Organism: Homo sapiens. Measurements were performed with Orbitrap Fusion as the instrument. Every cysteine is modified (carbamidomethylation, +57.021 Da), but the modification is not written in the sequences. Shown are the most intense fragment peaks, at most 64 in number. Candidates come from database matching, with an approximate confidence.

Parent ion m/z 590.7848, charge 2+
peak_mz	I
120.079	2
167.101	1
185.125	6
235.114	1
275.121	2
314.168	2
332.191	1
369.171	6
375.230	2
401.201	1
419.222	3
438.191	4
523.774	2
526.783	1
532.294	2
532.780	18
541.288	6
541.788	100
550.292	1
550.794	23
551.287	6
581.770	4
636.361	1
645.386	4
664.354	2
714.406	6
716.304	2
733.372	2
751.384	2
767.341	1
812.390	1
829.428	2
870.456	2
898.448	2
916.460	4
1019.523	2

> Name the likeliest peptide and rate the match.
R[Label:13C(6)15N(4)]SDS[Phospho]LLSFR[Label:13C(6)15N(4)] [99%]

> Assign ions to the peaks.
| m/z | ion |
|---|---|
| 120.08 | imm(F) |
| 185.13 | y(1) |
| 332.19 | y(2) |
| 369.17 | b(3) |
| 419.22 | y(3) |
| 438.19 | b(4)-H3PO4 |
| 541.79 | prec-H3PO4(2+) |
| 581.77 | prec-H2O(2+) |
| 645.39 | y(5) |
| 664.35 | b(6)-H3PO4 |
| 714.41 | y(6)-H3PO4 |
| 751.38 | b(7)-H3PO4 |
| 812.39 | y(6) |
| 829.43 | y(7)-H3PO4 |
| 898.45 | b(8)-H3PO4 |
| 916.46 | y(8)-H3PO4 |